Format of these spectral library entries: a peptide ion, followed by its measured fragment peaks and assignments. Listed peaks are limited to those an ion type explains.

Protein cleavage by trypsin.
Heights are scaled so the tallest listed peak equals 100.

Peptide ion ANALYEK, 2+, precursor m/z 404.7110
129.102	20	y1-H2O
130.088	3	y1-NH3
136.078	3	Imm-Y
147.113	11	y1
158.090	3	a2
169.060	9	b2-NH3
186.086	31	b2
240.094	6	b3-NH3
257.122	14	b3
258.141	10	y2-H2O
276.153	15	y2
293.112	7	int YE
353.179	9	b4-NH3
370.204	3	b4
396.199	10	precursor-NH3^2
439.218	85	y3
516.250	4	b5-NH3
552.313	24	y4
623.337	100	y5
720.353	10	y6-NH3
737.381	34	y6
808.418	24	precursor
Match confidence: very high